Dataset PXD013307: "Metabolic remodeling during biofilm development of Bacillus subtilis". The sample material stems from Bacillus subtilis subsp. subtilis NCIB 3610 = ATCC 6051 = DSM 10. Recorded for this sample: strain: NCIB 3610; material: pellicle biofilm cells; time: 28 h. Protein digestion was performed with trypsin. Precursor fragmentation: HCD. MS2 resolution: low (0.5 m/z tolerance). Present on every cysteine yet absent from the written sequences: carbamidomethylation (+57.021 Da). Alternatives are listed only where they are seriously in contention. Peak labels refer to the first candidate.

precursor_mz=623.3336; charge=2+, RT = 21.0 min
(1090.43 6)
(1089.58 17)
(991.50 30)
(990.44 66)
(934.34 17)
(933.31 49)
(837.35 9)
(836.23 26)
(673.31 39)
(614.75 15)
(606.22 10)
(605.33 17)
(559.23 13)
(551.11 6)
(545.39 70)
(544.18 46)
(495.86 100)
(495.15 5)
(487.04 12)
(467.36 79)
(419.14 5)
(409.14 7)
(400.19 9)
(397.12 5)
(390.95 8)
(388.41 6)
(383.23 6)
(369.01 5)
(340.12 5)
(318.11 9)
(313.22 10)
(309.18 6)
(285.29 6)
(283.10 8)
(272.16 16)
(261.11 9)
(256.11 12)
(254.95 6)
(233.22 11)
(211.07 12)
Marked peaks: y2 at 272.16, y3 at 400.19, y5 at 544.18, y6 at 673.31, y7 at 836.23, y8 at 933.31, y8^2 at 467.36, y9 at 990.44, y9^2 at 495.86, y10 at 1089.58, y10^2 at 545.39, b3 at 256.11, b4 at 313.22, y2-NH3 at 254.95, y3-NH3 at 383.23, a4 at 285.29, y4 or y9-H2O^2 at 487.04, y7 iso1 at 837.35, y8 iso1 at 934.34, y9 iso1 at 991.50, y10 iso1 at 1090.43
Best hit: GVVGPYEGSKPR (99%)
Modified residues: none; Molecular formula: C55H88N16O17; Precursor mass error: +1.1 ppm; Matched intensity: 79%; Bonds covered: 8 of 11; Observed mass: 1244.653 Da; Order taken from the database: G1-V2, G8-S9, P11-R12